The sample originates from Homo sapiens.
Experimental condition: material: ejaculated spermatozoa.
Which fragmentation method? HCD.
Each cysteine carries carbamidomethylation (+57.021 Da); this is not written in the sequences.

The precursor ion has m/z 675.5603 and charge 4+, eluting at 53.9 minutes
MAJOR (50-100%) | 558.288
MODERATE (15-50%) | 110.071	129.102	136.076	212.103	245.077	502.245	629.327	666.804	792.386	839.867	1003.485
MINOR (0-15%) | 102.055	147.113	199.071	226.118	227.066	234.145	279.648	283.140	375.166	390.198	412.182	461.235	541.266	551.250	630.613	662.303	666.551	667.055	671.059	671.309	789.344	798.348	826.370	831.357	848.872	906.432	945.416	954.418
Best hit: EDVNKQEEKNEDHTPNYAPANEK
Estimated confidence: very likely
Modifications: none
Elemental formula: C112H171N33O45
Calculated monoisotopic mass: 2698.2107 Da
Precursor mass error: +0.5 ppm
Bond coverage: 10 of 22
From protein: Equatorin (EQTN, Q9NQ60)
Protein's organism: Homo sapiens
Stretches of unproven order: E1-D2, V3-H13, N21-E22
Peak identities: 147.113 = y1, 390.198 = y3, 461.235 = y4, 558.288 = y5, 279.648 = y5++, 629.327 = y6, 792.386 = y7, 906.432 = y8, 1003.485 = y9, 502.245 = y9++, 245.077 = b2, 798.348 = b13++, 848.872 = b14++, 954.418 = b16++, 129.102 = y1-H2O, 541.266 = y5-NH3, 227.066 = b2-H2O, 789.344 = b13-H2O++, 839.867 = b14-H2O++, 945.416 = b16-H2O++, 102.055 = a1, 671.059 = parent-H2O++++, 671.309 = parent-NH3++++, 212.103 = internal PN, 283.140 = internal PAN, 375.166 = internal PNY, 412.182 = internal PANE, 110.071 = imm(H), 136.076 = imm(Y)